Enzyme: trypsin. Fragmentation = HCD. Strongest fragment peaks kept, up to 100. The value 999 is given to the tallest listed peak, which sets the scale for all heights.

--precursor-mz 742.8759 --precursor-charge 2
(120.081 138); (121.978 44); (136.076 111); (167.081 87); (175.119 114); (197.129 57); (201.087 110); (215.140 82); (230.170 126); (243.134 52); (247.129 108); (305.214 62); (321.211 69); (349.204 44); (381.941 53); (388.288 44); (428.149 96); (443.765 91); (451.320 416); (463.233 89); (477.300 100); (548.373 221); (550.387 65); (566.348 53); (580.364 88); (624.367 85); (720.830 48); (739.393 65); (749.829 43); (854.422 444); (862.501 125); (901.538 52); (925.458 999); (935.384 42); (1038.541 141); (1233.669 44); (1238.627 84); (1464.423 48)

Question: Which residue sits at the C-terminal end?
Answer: It is aspartate (D).

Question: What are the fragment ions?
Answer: y2 at 247.129, b2 at 477.300, b3 at 624.367, b4 at 739.393, b5 at 854.422, b6 at 925.458, b7 at 1038.541, b9 at 1238.627, int AE at 201.087, int EL-CO at 215.140, int EL at 243.134, imm F at 120.081, whole tag at 305.214

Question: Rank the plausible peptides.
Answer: [TMTpro]-TAFDDAIAELD (confidence 99%)

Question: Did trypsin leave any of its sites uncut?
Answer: No missed sites.

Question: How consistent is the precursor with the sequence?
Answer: Compared with the calculated m/z (742.8756), the error amounts to +0.4 ppm.

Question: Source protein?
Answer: 14-3-3 protein gamma (Ywhag, P61982), residues 199 to 209.